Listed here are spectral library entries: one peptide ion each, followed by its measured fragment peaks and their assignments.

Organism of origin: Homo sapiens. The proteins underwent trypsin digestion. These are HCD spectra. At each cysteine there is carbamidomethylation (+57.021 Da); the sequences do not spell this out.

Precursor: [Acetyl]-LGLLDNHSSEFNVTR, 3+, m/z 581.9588
- 128.107 = 100 (a1)
- 709.838 = 65 (y12(2+))
- 213.124 = 58 (b2)
- 794.892 = 57 (y14(2+))
- 939.458 = 51 (y8)
- 766.383 = 37 (y13(2+))
- 653.295 = 35 (y11(2+))
- 852.423 = 31 (y7)
- 195.113 = 27 (b2-18)
- 538.756 = 24 (y9(2+))
- 815.902 = 20
- 595.780 = 20 (y10(2+))
- 185.129 = 19 (a2)
- 786.380 = 19 (y14-17(2+))
- 110.071 = 16 (imm H)
- 120.081 = 15 (imm F)
- 701.335 = 14 (y12-17(2+))
- 700.840 = 14 (y12-18(2+))
- 636.358 = 14
- 676.382 = 13
- 653.806 = 13
- 1076.545 = 12
- 757.877 = 12 (y13-17(2+))
- 644.797 = 12
- 326.209 = 11 (b3)
- 175.119 = 10 (y1)
- 635.786 = 10
- 529.757 = 10 (y9-18(2+))
- 490.288 = 10
- 587.281 = 10
- 766.894 = 10
- 596.289 = 9
- 489.280 = 9 (y4)
- 167.118 = 9
- 807.392 = 9
- 373.137 = 9
- 136.076 = 8
- 139.123 = 8
- 129.102 = 8
- 919.528 = 8
- 789.457 = 8
- 452.233 = 8
- 555.286 = 8
- 244.093 = 7
- 692.333 = 7
- 757.378 = 7 (y13-18(2+))
- 765.394 = 7 (y6)
- 1112.684 = 7
- 248.184 = 6
- 602.437 = 6
- 515.675 = 6
- 102.055 = 6 (imm E)
- 265.118 = 6
- 683.410 = 6
- 531.272 = 5
- 1143.528 = 5
- 157.134 = 5
- 584.671 = 5
- 705.401 = 5
- 721.370 = 5
- 1242.644 = 5
- 1718.750 = 5
- 753.092 = 5
- 477.668 = 5
Conf.: 0.99

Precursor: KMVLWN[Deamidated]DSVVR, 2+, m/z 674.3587
- 876.424 = 100 (y7)
- 129.103 = 88
- 989.507 = 74 (y8)
- 1088.574 = 72 (y9)
- 1219.615 = 58 (y10)
- 690.343 = 51 (y6)
- 460.290 = 51 (y4)
- 575.315 = 43 (y5)
- 472.296 = 39 (b4)
- 175.120 = 31 (y1)
- 359.211 = 24 (b3)
- 341.203 = 23 (b3-18)
- 658.377 = 17 (b5)
- 888.433 = 16 (b7)
- 183.150 = 14
- 260.143 = 14 (b2)
- 136.076 = 13
- 197.166 = 12
- 215.140 = 12
- 773.406 = 10 (b6)
- 225.106 = 10
- 215.122 = 10
- 243.116 = 9 (b2-17)
- 342.185 = 9 (b3-17)
- 231.117 = 9 (int MV)
- 304.163 = 9
- 167.118 = 6
- 795.426 = 5
- 120.081 = 5
- 274.188 = 5 (y2)
- 197.129 = 5
- 203.122 = 5 (int MV-28)
- 396.299 = 4
- 454.287 = 4 (b4-18)
- 257.164 = 4 (y2-17)
- 201.124 = 4
- 504.243 = 4
- 110.072 = 4
- 185.166 = 4
- 886.412 = 4
- 251.151 = 4
- 1173.576 = 3
- 212.104 = 3
- 760.384 = 3
- 433.203 = 3
- 427.276 = 3
- 510.287 = 3
- 129.112 = 3 (imm R)
- 129.094 = 3
- 469.542 = 3
- 235.120 = 3
- 138.055 = 3
- 331.220 = 3 (a3)
- 173.129 = 3
- 351.166 = 3
- 778.240 = 3
- 572.352 = 3
- 471.217 = 3
- 147.114 = 3
- 456.259 = 3
- 295.144 = 2
- 344.199 = 2 (int MVL)
- 283.212 = 2
- 273.378 = 2
Conf.: 0.99